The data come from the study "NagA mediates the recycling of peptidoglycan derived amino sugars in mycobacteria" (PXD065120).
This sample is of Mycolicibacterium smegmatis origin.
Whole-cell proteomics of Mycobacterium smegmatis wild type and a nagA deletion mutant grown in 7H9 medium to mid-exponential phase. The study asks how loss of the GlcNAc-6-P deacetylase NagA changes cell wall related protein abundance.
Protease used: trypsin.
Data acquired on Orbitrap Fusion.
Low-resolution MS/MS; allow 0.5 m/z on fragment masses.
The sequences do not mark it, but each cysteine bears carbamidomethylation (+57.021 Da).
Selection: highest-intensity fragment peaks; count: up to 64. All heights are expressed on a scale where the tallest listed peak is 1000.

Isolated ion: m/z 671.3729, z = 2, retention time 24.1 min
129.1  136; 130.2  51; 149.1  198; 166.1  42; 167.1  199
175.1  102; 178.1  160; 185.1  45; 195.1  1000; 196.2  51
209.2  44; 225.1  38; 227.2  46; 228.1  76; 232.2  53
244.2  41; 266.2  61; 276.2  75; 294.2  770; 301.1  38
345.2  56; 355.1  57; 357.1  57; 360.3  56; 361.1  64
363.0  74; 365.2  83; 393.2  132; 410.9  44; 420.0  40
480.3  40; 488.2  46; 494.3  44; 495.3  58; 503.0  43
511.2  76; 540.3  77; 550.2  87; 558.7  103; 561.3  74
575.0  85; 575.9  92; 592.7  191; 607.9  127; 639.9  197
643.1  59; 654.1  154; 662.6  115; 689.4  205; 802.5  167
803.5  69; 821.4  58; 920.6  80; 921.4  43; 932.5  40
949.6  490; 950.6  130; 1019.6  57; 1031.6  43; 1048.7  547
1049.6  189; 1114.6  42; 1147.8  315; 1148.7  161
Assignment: GHVVFINSGAGRK
Probability: 99%
Modifications: none | Chemical formula: C59H96N20O16 | Calculated mass: 1340.7313 Da | Mass error: -0.1 ppm | Organism: Mycolicibacterium smegmatis | Residues the ladder does not order: N7-S8, G9-A10, G11-K13
Peaks accounted for: 195.1: b(2)+, 294.2: b(3)+, 1048.7: y(10)+, 949.6: y(9)+, 1147.8: y(11)+, 689.4: y(7)+, 167.1: a(2)+, 1049.6: y(10)+ isotope, 802.5: y(8)+, 1148.7: y(11)+ isotope, 178.1: b(2)-NH3+, 129.1: y(1)-H2O+, 393.2: b(4)+, 950.6: y(9)+ isotope, 662.6: precursor-H2O++, 365.2: a(4)+, 540.3: b(5)+, 276.2: b(3)-H2O+, 803.5: y(8)+ isotope, 266.2: a(3)+, 643.1: y(12)++, 360.3: y(3)+, 488.2: y(5)+, 1031.6: y(10)-NH3+, 932.5: y(9)-NH3+